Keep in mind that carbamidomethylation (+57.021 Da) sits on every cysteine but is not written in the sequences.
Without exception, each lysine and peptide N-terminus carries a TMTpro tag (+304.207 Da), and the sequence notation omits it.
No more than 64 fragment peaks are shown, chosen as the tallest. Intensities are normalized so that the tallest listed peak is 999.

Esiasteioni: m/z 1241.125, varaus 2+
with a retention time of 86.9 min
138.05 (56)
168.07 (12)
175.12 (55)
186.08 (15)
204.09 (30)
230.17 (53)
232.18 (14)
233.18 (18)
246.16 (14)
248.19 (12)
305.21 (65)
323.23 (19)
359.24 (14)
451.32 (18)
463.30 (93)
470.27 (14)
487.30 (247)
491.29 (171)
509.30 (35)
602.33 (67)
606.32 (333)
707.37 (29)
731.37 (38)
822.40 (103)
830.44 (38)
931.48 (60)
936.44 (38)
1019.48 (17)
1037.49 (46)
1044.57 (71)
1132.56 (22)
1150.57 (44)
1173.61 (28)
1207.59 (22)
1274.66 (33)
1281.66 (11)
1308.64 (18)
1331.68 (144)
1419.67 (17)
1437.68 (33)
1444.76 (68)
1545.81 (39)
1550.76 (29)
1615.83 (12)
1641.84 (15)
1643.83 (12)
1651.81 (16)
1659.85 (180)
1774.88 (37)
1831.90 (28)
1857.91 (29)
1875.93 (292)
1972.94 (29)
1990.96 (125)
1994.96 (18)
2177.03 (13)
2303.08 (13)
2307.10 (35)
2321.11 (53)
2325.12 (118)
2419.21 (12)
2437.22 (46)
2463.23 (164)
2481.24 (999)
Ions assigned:
175.12 y1
246.16 y2
305.21 whole tag
359.24 y3
463.30 a1
470.27 y4-17
487.30 y4
491.29 b1
602.33 y5
606.32 b2
707.37 b3
731.37 y6
822.40 b4
830.44 y7
931.48 y8
936.44 b5
1019.48 b6-18
1037.49 b6
1044.57 y9
1132.56 b7-18
1150.57 b7
1173.61 y10
1207.59 b8
1274.66 y11
1308.64 b9
1331.68 y12
1419.67 b10-18
1437.68 b10
1444.76 y13
1545.81 y14
1550.76 b11
1641.84 y15-18
1651.81 b12
1659.85 y15
1774.88 y16
1857.91 y17-18
1875.93 y17
1972.94 y18-18
1990.96 y18
1994.96 b15
2481.24 prec
Interpretation: WN(+0.98)TDNTLGTEITVEDQLAR
Assignment confidence: 99%
Formula: C100[13C]7H170N26[15N]2O39
Monoisotopic mass: 2480.2356 Da
Cleavages seen: 18 of 18
From protein: Non-selective voltage-gated ion channel VDAC1 (Vdac1, Q9Z2L0)
Observed mass: 2480.235 Da
Order not fixed by the main ion series: none

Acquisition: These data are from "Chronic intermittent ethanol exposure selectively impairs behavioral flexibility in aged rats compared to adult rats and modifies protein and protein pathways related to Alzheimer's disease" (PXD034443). The biological source of the sample is Rattus norvegicus. Experimental condition: material: hippocampus; time: young adult (8 weeks old at start); tmt mix: ethanol gavage and water gavage rats; fraction: 13. Proteins were cut into peptides with trypsin. Mass spectrometer used: Q Exactive HF.